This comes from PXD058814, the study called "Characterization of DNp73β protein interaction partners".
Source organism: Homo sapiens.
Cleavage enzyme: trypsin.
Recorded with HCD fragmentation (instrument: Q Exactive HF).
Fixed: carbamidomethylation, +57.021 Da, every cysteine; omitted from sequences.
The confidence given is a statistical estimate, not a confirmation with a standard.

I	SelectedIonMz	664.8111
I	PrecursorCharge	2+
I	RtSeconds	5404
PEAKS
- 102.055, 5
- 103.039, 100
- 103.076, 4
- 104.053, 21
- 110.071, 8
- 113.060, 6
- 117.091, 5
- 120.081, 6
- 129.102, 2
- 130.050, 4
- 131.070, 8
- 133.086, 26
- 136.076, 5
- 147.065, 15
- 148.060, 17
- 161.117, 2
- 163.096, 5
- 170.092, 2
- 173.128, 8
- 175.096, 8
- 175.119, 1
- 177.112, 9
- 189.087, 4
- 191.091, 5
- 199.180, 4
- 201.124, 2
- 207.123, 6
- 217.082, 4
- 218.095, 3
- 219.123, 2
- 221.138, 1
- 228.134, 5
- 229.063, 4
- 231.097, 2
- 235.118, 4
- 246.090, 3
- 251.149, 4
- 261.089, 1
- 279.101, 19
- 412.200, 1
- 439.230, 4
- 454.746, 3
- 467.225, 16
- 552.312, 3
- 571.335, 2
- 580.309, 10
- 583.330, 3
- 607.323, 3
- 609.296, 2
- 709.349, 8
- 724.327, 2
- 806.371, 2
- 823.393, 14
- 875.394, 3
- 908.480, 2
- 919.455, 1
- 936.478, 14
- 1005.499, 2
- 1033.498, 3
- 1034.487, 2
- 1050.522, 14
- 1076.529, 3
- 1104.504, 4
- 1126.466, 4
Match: SELHIENLNME
Posterior probability: 99%
PTMs: none | Mass error: -0.1 ppm | Explained intensity: 37% | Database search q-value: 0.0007 | Protein match: Basigin (BSG, P35613) | Observed mass: 1327.608 Da | Termini: one end was not made by the enzyme | Stretches of unproven order: S1-E2, L3-H4
Labelled peaks:
m/z 102.055: immonium E
m/z 104.053: immonium M
m/z 110.071: immonium H
m/z 130.050: y1-H2O
m/z 148.060: y1
m/z 189.087: a2
m/z 217.082: b2
m/z 261.089: y2-H2O
m/z 279.101: y2
m/z 412.200: b7^2+
m/z 439.230: a4
m/z 467.225: b4
m/z 552.312: a5
m/z 580.309: b5
m/z 709.349: b6
m/z 806.371: b7-NH3
m/z 823.393: b7
m/z 908.480: a8
m/z 919.455: b8-NH3
m/z 936.478: b8
m/z 1033.498: b9-NH3
m/z 1050.522: b9